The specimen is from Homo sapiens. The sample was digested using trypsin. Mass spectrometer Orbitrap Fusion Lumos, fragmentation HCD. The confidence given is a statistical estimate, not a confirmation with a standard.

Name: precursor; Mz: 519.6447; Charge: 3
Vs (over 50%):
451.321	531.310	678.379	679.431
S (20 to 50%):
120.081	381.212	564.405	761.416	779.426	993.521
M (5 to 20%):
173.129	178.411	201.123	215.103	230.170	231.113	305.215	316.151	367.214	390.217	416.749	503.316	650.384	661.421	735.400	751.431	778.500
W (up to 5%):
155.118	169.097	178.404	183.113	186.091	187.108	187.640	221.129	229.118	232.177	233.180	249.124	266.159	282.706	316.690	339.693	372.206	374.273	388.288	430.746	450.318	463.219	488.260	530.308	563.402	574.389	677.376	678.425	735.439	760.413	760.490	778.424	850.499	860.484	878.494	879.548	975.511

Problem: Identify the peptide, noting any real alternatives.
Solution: (+304.21)-PEFTVDLK(+304.21) (near certain)

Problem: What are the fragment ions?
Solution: {"y1": 451.321, "b2": 531.310, "y3": 679.431, "b3": 678.379, "b4-18": 761.416, "b4": 779.426, "y2": 564.405, "b6": 993.521, "imm. F": 120.081, "TV internal": 201.123, "cleaved tag": 305.215, "a3": 650.384, "FT-18 internal": 231.113, "y4": 778.500, "TV-28 internal": 173.129, "y3-18": 661.421, "TVD internal": 316.151, "a2": 503.316, "VD internal": 215.103, "a4": 751.431, "b5": 878.494, "y2(2+)": 282.706, "FT-28 internal": 221.129, "FT internal": 249.124, "b5-18": 860.484, "VD-28 internal": 187.108, "y4-18": 760.490, "y5": 879.548, "a5": 850.499, "DL internal": 229.118, "a1": 374.273, "b6-18": 975.511, "FTVD internal": 463.219, "TV-18 internal": 183.113}

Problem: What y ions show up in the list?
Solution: y1, y2, y3, y4 and y5.

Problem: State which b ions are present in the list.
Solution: b2, b3, b4, b5 and b6.

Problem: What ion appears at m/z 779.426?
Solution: Assignment for m/z 779.426: b4, i.e. the first 4 residues (PEFT), charge 1+.

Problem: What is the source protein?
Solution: Rho GTPase-activating protein 12 (ARHGAP12, Q8IWW6), residues 518 to 525.